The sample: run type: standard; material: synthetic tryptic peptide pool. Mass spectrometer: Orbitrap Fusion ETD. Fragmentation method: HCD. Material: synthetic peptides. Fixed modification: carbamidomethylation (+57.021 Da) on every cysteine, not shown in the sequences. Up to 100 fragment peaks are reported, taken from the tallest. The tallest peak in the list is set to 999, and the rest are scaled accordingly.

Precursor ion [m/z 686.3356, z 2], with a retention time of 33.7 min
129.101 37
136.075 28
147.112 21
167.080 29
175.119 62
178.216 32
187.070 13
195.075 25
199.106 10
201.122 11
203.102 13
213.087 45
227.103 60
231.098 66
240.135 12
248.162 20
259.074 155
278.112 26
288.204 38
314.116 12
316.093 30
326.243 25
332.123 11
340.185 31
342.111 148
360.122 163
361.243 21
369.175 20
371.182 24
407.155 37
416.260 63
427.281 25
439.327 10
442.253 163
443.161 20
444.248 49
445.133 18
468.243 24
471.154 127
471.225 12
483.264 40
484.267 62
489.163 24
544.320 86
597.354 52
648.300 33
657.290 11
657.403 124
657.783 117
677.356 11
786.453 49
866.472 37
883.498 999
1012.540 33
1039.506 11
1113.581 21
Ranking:
#1 [Gln->pyro-Glu]-QM[Oxidation]TEPELQQLR (0.99)
Modified residues: cyclisation to pyroglutamate on the N-terminus and oxidation on M2 | Chemical formula: C57H94N16O21S | Precursor mass error: +4.8 ppm | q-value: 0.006 | Order not fixed by the main ion series: Q1-M2
Ions assigned: y7+ at 883.498, b3+ at 360.122, y7++ at 442.253, b2+ at 259.074, b3-H2O+ at 342.111, b4-H2O+ at 471.154, y5+ at 657.403, y4+ at 544.320, int TE at 231.098, y3+ at 416.260, y1+ at 175.119, int EP at 227.103, y6+ at 786.453, int TE-H2O at 213.087, y2+ at 288.204, y7-NH3+ at 866.472, y8+ at 1012.540, int PEL at 340.185, b2-CH4SO+ at 195.075, int PELQ at 468.243, b4+ at 489.163, y9+ at 1113.581, int TE-CO at 203.102, a3+ at 332.123, int EP-CO at 199.106